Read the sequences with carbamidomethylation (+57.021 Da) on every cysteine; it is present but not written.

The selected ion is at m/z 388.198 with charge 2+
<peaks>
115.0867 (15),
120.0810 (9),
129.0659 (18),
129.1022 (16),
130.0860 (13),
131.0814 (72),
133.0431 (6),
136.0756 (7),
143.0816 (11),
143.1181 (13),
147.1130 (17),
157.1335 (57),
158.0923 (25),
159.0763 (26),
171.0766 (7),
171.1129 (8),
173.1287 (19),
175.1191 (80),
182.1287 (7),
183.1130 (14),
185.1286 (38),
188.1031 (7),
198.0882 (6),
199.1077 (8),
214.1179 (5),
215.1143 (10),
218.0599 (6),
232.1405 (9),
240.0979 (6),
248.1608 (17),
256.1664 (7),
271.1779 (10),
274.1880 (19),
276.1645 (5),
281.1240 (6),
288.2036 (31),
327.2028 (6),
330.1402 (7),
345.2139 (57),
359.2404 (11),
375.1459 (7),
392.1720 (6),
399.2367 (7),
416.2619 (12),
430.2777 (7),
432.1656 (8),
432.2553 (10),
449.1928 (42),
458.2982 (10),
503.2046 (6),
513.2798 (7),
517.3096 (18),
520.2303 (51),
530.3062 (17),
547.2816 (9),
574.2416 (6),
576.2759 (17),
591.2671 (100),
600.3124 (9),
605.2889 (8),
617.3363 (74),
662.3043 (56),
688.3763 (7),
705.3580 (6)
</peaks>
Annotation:
115.0867,internal-AA-CO
129.0659,internal-AG
133.0431,C(cam) immonium
143.0816,internal-AA
157.1335,a2
158.0923,y1-NH3
175.1191,y1
185.1286,b2
214.1179,internal-AAA
215.1143,y2-NH3
218.0599,internal-GC
232.1405,y2
256.1664,b3
327.2028,b4
375.1459,y3-NH3
392.1720,y3
432.1656,y4-NH3
449.1928,y4
503.2046,y5-NH3
520.2303,y5
574.2416,y6-NH3
591.2671,y6
662.3043,y7
Sequence: LAAAGCGR 99%
Share of listed intensity explained: 48%
Bonds covered: 7 of 7
Measured neutral mass: 774.381 Da
Residues the ladder does not order: none
Another precursor seems to contribute: SASNQLR, charge 2, m/z 388.21; its peaks: b2 159.0763, y2 288.2036, y3 416.2619, y4 530.3062, y5 617.3363, y6 688.3763

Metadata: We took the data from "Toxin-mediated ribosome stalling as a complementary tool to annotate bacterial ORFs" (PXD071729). The sample was taken from Mycobacterium tuberculosis H37Rv. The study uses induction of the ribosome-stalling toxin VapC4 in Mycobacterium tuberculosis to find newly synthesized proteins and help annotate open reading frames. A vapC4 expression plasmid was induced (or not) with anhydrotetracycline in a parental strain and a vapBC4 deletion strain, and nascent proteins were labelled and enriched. Proteins were subjected to digestion with trypsin. Tandem mass spectra were obtained on Orbitrap Eclipse.